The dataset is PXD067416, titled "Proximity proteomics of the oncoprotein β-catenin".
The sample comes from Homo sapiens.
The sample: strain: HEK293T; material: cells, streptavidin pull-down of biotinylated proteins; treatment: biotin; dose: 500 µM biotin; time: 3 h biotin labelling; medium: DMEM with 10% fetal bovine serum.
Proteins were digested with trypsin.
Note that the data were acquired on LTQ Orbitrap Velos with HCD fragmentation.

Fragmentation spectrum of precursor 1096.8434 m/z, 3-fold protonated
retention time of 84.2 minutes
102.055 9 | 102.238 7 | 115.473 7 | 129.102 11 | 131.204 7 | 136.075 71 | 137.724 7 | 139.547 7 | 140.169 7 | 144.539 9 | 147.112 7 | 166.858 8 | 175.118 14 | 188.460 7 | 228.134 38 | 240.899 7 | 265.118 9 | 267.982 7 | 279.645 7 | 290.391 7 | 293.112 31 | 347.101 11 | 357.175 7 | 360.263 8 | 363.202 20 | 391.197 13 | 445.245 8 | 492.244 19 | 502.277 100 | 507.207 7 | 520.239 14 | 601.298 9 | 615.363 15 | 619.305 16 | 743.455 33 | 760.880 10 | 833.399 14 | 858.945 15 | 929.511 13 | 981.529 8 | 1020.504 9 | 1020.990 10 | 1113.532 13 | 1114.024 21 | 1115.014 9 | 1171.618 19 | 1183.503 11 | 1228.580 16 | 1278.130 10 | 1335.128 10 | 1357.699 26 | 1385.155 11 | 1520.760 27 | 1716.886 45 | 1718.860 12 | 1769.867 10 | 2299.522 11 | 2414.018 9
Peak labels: 502.277 [y4], 136.075 [Y immonium], 1716.886 [y14], 228.134 [b3], 743.455 [y6], 293.112 [internal YE], 1520.760 [y12], 1357.699 [y11], 1114.024 [y18²⁺ M+1], 363.202 [a4], 492.244 [a5], 1171.618 [y10], 619.305 [b6], 1228.580 [y20²⁺], 858.945 [y14²⁺], 615.363 [y5], 833.399 [b8], 520.239 [b5], 175.118 [y1], 929.511 [y8], 1113.532 [y18²⁺], 391.197 [b4], 347.101 [internal GEC(+57.02)], 1385.155 [y23²⁺], 760.880 [y12²⁺], 265.118 [internal YE-CO], 2414.018 [b21-NH3], 601.298 [b6-H2O], 1020.504 [y16²⁺], 102.055 [E immonium], 507.207 [internal YEVD]
Assignment: GGLYEVDVTQ(+0.98)GEC(+57.02)YPVYWNQADKIPVMR
Estimated confidence: possible
Next best: GGLYEVDVTQGEC(+57.02)YPVYWNQADKIPVMR at M+1 (unlikely)
Deamidation and a 13C precursor both add about 1 Da.
From protein: Phospholipase DDHD1 (DDHD1, Q8NEL9)